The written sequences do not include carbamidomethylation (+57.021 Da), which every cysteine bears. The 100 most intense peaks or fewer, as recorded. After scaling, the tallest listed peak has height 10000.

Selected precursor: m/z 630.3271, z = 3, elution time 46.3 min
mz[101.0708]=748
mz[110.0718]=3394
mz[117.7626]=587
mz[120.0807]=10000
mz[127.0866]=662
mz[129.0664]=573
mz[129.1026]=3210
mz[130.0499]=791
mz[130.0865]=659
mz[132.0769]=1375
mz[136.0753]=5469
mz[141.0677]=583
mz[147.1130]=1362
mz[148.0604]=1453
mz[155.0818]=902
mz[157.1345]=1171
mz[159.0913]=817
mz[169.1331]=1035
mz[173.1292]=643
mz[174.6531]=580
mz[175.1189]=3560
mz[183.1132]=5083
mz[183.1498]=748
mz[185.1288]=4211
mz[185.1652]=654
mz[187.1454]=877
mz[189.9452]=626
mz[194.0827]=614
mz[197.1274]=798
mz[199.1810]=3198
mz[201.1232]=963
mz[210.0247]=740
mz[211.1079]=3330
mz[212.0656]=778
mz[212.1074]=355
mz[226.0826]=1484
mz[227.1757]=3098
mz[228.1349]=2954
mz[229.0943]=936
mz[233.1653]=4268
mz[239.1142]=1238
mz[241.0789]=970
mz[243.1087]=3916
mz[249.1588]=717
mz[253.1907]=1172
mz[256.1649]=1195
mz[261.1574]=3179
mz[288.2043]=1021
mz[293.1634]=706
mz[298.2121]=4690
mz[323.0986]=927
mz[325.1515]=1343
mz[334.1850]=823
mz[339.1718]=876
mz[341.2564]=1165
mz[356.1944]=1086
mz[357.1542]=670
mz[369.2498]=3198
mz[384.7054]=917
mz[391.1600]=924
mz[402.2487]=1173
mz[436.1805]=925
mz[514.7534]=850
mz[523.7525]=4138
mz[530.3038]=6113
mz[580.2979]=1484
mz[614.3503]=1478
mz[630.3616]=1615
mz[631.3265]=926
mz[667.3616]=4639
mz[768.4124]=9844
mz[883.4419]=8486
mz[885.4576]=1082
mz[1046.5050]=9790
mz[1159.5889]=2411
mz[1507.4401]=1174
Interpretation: LNNQLFLYDTHQNLR (confident, 99%)
PTMs: none
Elemental formula: C84H129N25O25
Calculated mass: 1887.9591 Da
Bonds covered: 10 of 14
Protein match: 1-phosphatidylinositol 4,5-bisphosphate phosphodiesterase gamma-2 (Plcg2, Q8CIH5)
Position in protein: 1210-1224
Neutral mass: 1887.959 Da
Peptide ends: one end was not made by the enzyme
Order not fixed by the main ion series: L1-N2, N3-F6
Peak labels:
Q immonium	101.0708
H immonium	110.0718
F immonium	120.0807
Y immonium	136.0753
y1	175.1189
b2-NH3	211.1079
b2	228.1349
int. NN	229.0943
int. TH	239.1142
int. NQ	243.1087
y2	288.2043
b3-NH3	325.1515
y5^2+	334.1850
int. NQL	356.1944
int. NNQ	357.1542
y6^2+	384.7054
y3	402.2487
y8-H2O^2+	514.7534
y8^2+	523.7525
y4	530.3038
y9^2+	580.2979
y5	667.3616
y6	768.4124
y7	883.4419
y8	1046.5050
y9	1159.5889

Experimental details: The sample material stems from Mus musculus. Digestion enzyme: trypsin. Spectra from Q Exactive HF.